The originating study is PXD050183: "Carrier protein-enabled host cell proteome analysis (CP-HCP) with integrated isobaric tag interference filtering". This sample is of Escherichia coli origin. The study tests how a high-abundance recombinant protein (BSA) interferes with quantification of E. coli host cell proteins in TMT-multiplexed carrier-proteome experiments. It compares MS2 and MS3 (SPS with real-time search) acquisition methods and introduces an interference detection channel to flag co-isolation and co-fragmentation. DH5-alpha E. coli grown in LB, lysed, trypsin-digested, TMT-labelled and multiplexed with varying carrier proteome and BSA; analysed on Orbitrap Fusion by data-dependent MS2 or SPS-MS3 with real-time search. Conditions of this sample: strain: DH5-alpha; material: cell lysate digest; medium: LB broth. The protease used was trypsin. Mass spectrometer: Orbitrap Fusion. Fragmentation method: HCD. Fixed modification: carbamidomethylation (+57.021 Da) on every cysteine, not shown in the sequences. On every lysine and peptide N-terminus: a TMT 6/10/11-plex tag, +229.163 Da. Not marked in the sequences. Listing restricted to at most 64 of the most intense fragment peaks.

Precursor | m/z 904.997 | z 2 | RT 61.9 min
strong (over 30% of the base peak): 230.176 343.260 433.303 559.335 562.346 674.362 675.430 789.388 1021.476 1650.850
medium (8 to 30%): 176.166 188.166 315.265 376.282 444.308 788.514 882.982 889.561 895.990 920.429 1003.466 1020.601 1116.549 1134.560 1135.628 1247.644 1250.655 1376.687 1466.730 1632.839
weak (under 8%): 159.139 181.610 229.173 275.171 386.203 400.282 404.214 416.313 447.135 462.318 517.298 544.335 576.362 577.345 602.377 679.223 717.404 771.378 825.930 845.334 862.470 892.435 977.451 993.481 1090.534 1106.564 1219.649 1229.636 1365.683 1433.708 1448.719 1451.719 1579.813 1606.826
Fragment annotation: 433.303 y2, 789.388 b5, 562.346 y3, 1021.476 b7, 559.335 b3, 675.430 y4, 674.362 b4, 343.260 b1, 1134.560 b8, 1020.601 y7, 315.265 a1, 895.990 precursor-H2O(2+), 1247.644 b9, 920.429 b6, 1376.687 b10, 1250.655 y9, 376.282 y1, 788.514 y5, 1466.730 y11, 1003.466 b7-H2O, 1135.628 y8, 1116.549 b8-H2O, 889.561 y6, 444.308 b2, 1365.683 y10, 993.481 a7, 1106.564 a8, 1433.708 b11, 544.335 y3-H2O, 892.435 a6, 447.135 int(TDDD), 416.313 a2, 1219.649 a9, 771.378 b5-H2O, 1448.719 y11-H2O, 1229.636 b9-H2O
Assignment: LTDDDMTIIEGK (99%)
Formula: C72[13C]8H135N15[15N]2O27S | Bonds covered: 11 of 11 | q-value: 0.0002 | Protein: UPF0337 protein YjbJ (yjbJ, P68207) | Residues: 24-35 | Taxon: Escherichia coli | Order not fixed by the main ion series: none